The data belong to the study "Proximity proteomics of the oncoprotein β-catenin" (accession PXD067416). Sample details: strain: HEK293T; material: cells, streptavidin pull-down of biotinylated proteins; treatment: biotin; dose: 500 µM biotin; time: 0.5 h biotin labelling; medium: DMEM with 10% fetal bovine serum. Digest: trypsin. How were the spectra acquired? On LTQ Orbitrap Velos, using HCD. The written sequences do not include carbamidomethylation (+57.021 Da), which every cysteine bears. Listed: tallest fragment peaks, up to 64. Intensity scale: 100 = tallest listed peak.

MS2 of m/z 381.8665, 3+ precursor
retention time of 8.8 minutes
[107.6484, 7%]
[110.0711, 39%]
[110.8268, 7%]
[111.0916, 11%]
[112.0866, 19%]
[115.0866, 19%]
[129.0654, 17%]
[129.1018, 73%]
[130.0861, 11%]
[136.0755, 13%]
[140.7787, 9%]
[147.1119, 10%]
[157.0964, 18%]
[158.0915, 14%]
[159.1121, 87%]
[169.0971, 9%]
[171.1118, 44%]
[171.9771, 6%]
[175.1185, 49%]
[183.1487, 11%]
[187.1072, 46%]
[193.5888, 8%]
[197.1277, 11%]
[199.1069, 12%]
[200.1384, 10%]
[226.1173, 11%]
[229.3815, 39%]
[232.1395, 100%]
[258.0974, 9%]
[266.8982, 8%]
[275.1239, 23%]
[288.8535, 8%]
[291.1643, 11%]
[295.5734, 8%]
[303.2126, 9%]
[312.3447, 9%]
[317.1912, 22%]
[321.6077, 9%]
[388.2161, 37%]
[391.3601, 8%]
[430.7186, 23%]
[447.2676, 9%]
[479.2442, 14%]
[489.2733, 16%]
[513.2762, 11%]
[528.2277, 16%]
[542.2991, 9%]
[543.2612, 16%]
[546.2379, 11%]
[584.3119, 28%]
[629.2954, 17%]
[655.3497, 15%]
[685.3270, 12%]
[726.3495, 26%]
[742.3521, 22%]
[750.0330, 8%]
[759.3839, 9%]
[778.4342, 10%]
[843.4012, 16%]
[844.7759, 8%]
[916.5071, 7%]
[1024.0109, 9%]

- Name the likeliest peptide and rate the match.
  VSPTGAAGRDGR [0.99]

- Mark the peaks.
  112.09 is immonium R-NH3, 158.09 is y1-NH3, 159.11 is a2, 169.10 is b2-H2O, 175.12 is y1, 187.11 is b2, 232.14 is y2, 430.72 is y9²⁺, 479.24 is y10²⁺, 543.26 is y5-NH3, 742.35 is y8-NH3, 759.38 is y8, 843.40 is y9-NH3

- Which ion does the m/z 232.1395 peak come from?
  The ion at m/z 232.1395 is y2, corresponding to the last 2 residues (GR), charge 1+.

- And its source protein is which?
  Protein scribble homolog (SCRIB, Q14160), residues 1139 to 1150.

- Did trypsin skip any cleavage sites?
  1 missed: after R9.

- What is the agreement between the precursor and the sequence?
  Compared with the calculated m/z (381.8670), the error amounts to -1.4 ppm.